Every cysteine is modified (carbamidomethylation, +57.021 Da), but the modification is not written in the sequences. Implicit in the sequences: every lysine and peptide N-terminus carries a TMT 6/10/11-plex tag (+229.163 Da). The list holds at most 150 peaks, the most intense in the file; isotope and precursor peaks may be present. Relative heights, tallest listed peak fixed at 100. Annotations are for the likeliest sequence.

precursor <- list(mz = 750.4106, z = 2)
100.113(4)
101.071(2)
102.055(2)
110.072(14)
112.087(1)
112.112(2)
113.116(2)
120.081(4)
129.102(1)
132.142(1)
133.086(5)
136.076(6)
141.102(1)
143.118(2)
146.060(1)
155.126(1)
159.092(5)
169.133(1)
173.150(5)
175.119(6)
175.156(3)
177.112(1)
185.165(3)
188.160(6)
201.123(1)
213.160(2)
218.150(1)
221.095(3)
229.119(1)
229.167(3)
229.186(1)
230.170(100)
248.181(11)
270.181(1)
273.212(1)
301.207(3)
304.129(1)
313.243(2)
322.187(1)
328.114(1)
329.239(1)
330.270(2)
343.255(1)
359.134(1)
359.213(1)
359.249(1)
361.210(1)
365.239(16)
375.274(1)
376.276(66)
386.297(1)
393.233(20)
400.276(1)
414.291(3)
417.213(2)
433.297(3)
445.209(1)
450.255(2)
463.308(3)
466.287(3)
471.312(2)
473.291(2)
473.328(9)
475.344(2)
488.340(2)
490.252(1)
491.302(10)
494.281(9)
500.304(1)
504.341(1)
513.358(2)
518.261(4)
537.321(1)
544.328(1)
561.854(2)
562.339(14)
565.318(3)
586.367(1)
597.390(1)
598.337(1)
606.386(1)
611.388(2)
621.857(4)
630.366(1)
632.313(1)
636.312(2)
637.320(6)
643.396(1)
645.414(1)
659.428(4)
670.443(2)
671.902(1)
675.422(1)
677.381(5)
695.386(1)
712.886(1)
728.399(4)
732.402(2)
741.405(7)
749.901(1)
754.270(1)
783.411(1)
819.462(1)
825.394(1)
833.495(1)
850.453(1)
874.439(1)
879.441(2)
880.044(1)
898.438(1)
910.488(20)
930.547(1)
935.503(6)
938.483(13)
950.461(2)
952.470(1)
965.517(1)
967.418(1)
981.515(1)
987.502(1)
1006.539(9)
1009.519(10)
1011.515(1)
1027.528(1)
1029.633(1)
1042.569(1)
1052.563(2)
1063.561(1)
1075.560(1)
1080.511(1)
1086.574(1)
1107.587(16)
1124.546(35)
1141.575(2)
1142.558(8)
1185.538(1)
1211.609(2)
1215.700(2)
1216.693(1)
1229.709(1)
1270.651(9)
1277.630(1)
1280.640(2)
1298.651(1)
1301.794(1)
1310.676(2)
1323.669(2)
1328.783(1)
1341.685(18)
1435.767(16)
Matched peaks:
y1 +K 376.28
y2 +D 491.30
y3 +A 562.34
y4 +L 675.42
y6 +D[Dehydrated]Y 935.50
y7 +A 1006.54
y8 +T 1107.59
b1 +Y 393.23
b2 +T 494.28
b3 +A 565.32
b5 +D[Dehydrated]Y 825.39
b6 +L 938.48
b7 +A 1009.52
b8 +D 1124.55
y1-17 359.25
y2-18 473.29
y3-18 544.33
a1 365.24
a2 466.29
a3 537.32
a6 910.49
precursor-18(2+) 741.41
internal-AD[Dehydrated]YL 445.21
immonium Y 136.08
intact tag 230.17
Best candidate: YTAD[Dehydrated]YLADK (prob. 0.85) / other (prob. 0.15)
PTMs: dehydration on D4
Protein match: Fructose-bisphosphate aldolase class 1 (fda, P67472)
Residues: 86-94
Taxon: Staphylococcus aureus
Neutral mass: 1498.807 Da

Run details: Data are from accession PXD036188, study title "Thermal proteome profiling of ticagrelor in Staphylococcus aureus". Organism(s): Staphylococcus aureus. The enzyme used for digestion was trypsin. The experiment used Q Exactive as its mass spectrometer.